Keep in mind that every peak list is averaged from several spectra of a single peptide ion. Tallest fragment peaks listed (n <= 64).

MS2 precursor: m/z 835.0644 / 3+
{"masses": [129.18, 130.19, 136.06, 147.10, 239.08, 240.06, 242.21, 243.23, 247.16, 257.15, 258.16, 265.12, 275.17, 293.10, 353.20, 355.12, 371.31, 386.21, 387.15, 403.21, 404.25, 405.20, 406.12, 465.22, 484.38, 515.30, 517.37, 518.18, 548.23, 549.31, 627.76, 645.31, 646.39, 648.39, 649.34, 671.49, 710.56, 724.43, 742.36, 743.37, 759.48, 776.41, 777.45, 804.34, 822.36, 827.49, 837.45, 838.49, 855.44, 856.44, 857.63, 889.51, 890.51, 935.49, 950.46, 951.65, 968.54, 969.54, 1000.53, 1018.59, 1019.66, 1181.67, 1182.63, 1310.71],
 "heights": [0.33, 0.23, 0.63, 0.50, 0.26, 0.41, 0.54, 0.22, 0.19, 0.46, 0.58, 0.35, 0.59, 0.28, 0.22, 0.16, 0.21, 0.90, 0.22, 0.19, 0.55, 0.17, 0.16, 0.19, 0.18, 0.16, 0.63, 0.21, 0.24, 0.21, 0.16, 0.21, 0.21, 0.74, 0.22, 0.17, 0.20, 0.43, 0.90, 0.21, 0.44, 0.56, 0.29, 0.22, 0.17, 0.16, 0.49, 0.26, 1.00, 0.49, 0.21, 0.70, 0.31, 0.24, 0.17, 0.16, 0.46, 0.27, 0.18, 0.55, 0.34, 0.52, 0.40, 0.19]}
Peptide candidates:
1. S[Phospho]PTGGTTSALLQQYELQMLEQK (prob. 85%)
2. SPTGGTTS[Phospho]ALLQQYELQMLEQK (prob. 5%)
These differ only in where the modification sits.
Modified residues: phosphorylation on S1
Share of listed intensity explained: 56%
Order not shown by the fragments: S1-P2, T3-Q13
Marked peaks under the best match: 855.44 b10-H3PO4 or b16-H2O++, 742.36 b9-H3PO4, 648.39 y5, 889.51 y7, 517.37 y4, 136.06 Y immonium, 275.17 y2, 776.41 y6, 1018.59 y8, 404.25 y3, 1181.67 y9, 147.10 y1, 968.54 b11-H3PO4, 257.15 y2-H2O, 1182.63 y9 isotope, 265.12 b2, 1019.66 y8 isotope, 129.18 y1-H2O, 890.51 y7 isotope, 777.45 y6 isotope, 969.54 b11-H3PO4 isotope, 935.49 b10-H2O, 649.34 y5 isotope, 518.18 y4 isotope, 710.56 y11-H2O++, 247.16 b2-H2O, 1000.53 y8-H2O, 822.36 b9-H2O

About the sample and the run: The sample was sourced from Zea mays. How were the ions fragmented? By HCD. Fragments were measured at unit resolution, so match them within 0.5 m/z.